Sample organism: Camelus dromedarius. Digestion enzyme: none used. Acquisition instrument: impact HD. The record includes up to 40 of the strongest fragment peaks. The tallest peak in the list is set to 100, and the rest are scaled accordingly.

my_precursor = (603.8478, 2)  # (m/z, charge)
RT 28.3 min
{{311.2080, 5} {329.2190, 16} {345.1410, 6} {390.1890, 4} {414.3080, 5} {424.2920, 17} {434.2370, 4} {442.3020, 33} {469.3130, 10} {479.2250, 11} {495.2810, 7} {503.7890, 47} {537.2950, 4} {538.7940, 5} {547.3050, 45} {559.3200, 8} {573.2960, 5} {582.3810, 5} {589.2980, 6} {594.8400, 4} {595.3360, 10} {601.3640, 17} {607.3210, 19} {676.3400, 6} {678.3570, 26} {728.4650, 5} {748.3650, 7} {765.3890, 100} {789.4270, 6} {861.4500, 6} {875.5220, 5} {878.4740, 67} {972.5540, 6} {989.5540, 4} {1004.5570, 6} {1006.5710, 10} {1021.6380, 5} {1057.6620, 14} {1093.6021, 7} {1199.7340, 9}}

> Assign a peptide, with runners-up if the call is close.
ISKLSAKFGGQA - 0.99

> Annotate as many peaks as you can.
765.3890 -> y8 | 878.4740 -> y9 | 503.7890 -> y10²⁺ | 547.3050 -> y11²⁺ | 442.3020 -> b4 | 678.3570 -> y7 | 607.3210 -> y6 | 424.2920 -> b4-H2O | 329.2190 -> b3 | 479.2250 -> y5 | 595.3360 -> prec-NH3²⁺ | 1006.5710 -> y10 | 559.3200 -> b11²⁺ | 748.3650 -> y8-NH3 | 1093.6021 -> y11 | 861.4500 -> y9-NH3 | 972.5540 -> b10-NH3 | 414.3080 -> a4 | 538.7940 -> y11-NH3²⁺ | 311.2080 -> b3-H2O | 728.4650 -> b7 | 434.2370 -> internal SAKF | 594.8400 -> prec-H2O²⁺

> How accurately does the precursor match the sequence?
The theoretical value, m/z 603.8457, yields a relative error of +3.5 ppm.

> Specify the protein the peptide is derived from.
Hsc70-interacting protein (Cadr_000017483, A0A5N4DHC2), residues 358 to 369; it is shared, with other genes numbering 1.